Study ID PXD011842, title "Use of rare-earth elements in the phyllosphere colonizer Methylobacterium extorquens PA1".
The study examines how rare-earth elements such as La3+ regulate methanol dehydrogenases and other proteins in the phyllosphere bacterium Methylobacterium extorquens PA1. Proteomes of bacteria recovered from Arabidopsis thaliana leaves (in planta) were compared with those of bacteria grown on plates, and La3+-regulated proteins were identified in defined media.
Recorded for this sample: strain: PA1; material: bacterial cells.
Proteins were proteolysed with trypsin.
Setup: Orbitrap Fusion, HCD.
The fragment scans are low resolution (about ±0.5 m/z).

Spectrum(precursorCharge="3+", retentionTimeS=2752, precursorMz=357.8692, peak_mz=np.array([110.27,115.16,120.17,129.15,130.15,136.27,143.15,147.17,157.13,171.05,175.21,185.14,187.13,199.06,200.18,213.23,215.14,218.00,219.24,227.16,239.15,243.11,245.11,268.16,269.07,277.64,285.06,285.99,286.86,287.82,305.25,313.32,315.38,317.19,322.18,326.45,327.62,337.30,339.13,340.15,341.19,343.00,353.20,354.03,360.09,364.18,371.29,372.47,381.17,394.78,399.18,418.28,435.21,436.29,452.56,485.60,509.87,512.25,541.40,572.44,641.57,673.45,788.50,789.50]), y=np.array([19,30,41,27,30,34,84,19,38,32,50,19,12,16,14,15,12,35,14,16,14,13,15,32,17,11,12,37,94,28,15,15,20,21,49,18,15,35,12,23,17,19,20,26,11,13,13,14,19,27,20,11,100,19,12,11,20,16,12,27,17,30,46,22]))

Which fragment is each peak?
110.27 imm. H, 120.17 imm. F, 157.13 y1-H2O+ or a2+, 175.21 y1+, 185.14 b2+, 286.86 y4++, 305.25 y2-NH3+, 322.18 y2+, 337.30 y5++, 394.78 y6++, 418.28 y3-NH3+, 435.21 y3+, 436.29 y3+ 13C, 572.44 y4+, 673.45 y5+, 788.50 y6+, 789.50 y6+ 13C

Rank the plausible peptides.
IAVDTHIFR [99%]

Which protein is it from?
Endonuclease III (nth, A0AAX3WM02), residues 149 to 157.

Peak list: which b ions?
b2.

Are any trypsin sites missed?
Missed cleavages: none.

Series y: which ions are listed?
y1, y2, y3, y4, y5 and y6.